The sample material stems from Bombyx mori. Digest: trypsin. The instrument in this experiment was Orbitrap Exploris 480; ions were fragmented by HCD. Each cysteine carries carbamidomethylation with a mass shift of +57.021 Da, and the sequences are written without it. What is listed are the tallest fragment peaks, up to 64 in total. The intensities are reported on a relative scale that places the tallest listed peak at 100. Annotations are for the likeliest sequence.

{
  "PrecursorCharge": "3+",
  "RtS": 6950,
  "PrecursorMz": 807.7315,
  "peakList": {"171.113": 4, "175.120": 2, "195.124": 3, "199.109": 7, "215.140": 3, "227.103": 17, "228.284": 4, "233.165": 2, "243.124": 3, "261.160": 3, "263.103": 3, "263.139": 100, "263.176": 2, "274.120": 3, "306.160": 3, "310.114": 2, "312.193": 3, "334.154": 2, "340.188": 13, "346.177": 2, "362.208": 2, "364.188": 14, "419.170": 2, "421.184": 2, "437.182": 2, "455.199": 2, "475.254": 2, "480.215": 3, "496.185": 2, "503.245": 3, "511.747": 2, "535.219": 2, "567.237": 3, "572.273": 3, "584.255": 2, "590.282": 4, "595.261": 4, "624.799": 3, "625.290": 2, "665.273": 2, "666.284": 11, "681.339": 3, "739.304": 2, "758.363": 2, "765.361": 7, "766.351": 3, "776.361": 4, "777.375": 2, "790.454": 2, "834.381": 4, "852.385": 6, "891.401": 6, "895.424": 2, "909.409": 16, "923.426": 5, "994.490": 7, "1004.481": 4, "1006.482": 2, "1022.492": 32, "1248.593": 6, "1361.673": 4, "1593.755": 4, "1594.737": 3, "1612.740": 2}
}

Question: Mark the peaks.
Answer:
b2: 171.113
internal TP: 199.109
internal IT: 215.140
internal PE: 227.103
internal FI-CO: 233.165
internal FI: 261.160
y2: 263.139
internal SW: 274.120
internal WF-CO: 306.160
internal GHD: 310.114
internal ITP: 312.193
internal WF: 334.154
internal LPE: 340.188
y3-H2O: 346.177
internal FIT: 362.208
y3: 364.188
internal YSW-H2O: 419.170
internal YSW: 437.182
b11 2+: 511.747
internal YSWF: 584.255
internal PEIYS: 590.282
b13 2+: 624.799
b7: 666.284
b14 2+: 681.339
b8: 765.361
internal PEIYSW: 776.361
b9-H2O: 834.381
b9: 852.385
b10-H2O: 891.401
b10: 909.409
a11: 994.490
b11-H2O: 1004.481
b11: 1022.492
b13: 1248.593
b14: 1361.673
b16-H2O: 1593.755

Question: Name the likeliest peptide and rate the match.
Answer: AVGHDGEVSGLPEIYSWFITPF
Reliability: 0.99

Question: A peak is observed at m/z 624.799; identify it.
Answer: m/z 624.799 is b13 2+: the first 13 residues (AVGHDGEVSGLPE), charge 2+.